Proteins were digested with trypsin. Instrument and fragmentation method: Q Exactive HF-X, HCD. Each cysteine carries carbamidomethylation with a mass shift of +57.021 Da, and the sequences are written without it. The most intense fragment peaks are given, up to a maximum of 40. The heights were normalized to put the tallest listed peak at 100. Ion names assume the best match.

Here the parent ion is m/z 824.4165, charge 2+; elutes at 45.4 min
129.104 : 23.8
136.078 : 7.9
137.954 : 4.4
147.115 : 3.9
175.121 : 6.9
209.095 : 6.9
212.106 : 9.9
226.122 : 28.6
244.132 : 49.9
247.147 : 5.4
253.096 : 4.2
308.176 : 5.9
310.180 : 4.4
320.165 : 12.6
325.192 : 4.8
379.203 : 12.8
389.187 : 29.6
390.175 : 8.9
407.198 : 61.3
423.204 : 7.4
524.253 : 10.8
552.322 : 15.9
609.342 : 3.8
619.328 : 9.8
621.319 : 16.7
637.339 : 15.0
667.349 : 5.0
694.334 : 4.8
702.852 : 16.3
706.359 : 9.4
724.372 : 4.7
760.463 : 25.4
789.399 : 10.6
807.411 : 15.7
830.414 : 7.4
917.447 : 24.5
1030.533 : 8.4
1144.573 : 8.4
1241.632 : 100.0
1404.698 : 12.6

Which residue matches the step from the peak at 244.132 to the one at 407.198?
Subtraction gives 163.066, which matches the residue mass of tyrosine (Y) (163.063).

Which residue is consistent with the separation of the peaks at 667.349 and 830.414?
A residue mass of 163.063, that of tyrosine (Y), matches the observed gap of 163.065.

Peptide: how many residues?
Residue count: 13.

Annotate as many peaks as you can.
[(175.121, "y1+ +R"), (552.322, "y4+ +TIY"), (667.349, "y5+ +D"), (830.414, "y6+ +Y"), (917.447, "y7+ +S"), (1030.533, "y8+ +L"), (1144.573, "y9+ +N"), (1241.632, "y10+ +P"), (621.319, "y10++"), (1404.698, "y11+ +Y"), (702.852, "y11++"), (244.132, "b2+ +DK"), (407.198, "b3+ +Y"), (694.334, "y11-NH3++"), (226.122, "b2-H2O+"), (389.187, "b3-H2O+"), (390.175, "b3-NH3+"), (379.203, "a3+"), (212.106, "internal-PN"), (325.192, "internal-PNL"), (136.078, "imm(Y)")]

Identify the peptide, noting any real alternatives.
1. DKYPNLSYDTIYR	high

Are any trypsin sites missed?
1, namely after K2.

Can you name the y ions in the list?
y1, y4, y5, y6, y7, y8, y9, y10 and y11.